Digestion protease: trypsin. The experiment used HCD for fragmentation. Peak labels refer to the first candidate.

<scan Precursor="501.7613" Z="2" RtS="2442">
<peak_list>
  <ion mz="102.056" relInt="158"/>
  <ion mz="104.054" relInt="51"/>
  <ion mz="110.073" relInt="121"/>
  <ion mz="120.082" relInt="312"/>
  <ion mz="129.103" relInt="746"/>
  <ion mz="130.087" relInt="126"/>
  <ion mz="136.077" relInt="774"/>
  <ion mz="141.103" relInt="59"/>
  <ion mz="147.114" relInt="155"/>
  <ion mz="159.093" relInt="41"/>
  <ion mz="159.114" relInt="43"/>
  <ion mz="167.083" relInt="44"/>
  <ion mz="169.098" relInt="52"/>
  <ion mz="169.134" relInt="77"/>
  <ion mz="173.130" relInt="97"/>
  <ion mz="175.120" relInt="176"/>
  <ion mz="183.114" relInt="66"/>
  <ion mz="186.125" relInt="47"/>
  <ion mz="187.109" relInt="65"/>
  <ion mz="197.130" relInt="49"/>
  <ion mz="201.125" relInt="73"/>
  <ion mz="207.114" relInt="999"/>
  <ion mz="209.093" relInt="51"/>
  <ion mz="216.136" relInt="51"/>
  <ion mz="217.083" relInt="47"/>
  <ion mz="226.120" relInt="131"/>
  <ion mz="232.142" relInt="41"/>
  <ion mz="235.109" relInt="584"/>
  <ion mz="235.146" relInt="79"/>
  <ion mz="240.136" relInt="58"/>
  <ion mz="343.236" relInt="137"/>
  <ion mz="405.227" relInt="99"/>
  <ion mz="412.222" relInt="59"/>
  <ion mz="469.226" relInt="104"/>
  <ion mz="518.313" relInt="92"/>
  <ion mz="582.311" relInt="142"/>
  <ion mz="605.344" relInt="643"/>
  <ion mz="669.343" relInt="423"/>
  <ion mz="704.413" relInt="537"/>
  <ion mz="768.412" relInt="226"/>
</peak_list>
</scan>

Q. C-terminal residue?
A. R = arginine.

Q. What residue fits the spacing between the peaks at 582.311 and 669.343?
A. The residue matching the gap of 87.032 is serine (S), residue mass 87.032.

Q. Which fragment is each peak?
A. a2 (207.11), imm(Y) (136.08), y5-CH4SO (605.34), b2 (235.11), y6-CH4SO (704.41), y5 (669.34), imm(F) (120.08), y6 (768.41), y1 (175.12), y4 (582.31), y3 (469.23), y3-CH4SO (405.23), int. SL-CO (173.13), y4-CH4SO (518.31), int. SL (201.13), int. SL-H2O (183.11), int. VS (187.11), int. VS-H2O (169.10), imm(M) (104.05), int. VS-CO (159.11)

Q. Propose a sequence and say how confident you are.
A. AYVSLFM(ox)R (prob. 0.99)

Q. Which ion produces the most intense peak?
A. mz=207.114; ion=a2; description=the first 2 residues (AY), charge 1+, minus CO

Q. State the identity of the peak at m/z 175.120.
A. The signal at m/z 175.120 corresponds to y1, namely the last residue (R), charge 1+.

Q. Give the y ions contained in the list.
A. y1, y3, y4, y5 and y6.